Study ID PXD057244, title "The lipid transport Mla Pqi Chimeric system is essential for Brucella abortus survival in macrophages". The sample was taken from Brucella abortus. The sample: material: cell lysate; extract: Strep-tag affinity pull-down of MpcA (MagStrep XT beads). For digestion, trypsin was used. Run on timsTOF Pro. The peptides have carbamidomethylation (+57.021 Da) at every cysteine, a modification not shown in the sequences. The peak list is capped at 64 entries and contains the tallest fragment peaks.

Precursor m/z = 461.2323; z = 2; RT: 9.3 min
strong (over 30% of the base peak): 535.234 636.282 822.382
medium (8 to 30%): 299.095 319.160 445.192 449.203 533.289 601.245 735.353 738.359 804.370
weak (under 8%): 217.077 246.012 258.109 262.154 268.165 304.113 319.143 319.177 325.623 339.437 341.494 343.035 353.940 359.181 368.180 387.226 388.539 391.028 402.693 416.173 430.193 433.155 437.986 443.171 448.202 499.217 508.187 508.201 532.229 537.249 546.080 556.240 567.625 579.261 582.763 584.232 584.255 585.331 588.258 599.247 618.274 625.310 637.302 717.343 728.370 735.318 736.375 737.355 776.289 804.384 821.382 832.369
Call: VSVTSEDGK
Estimated probability: 99%
Molecular formula: C37H64N10O17; Calculated mass: 920.4451 Da; Mass error: +5.4 ppm; Intensity explained: 54%; Backbone bonds with an ion: 6 of 8; Measured neutral mass: 920.450 Da; Order taken from the database: D7-K9
Labelled peaks: [(319.16, "y3+"), (448.20, "y4+"), (535.23, "y5+"), (636.28, "y6+"), (735.35, "y7+"), (368.18, "y7++"), (822.38, "y8+"), (387.23, "b4+"), (430.19, "y4-H2O+"), (618.27, "y6-H2O+"), (717.34, "y7-H2O+"), (804.37, "y8-H2O+"), (402.69, "y8-H2O++"), (268.17, "b3-H2O+"), (433.16, "internal-TSED")]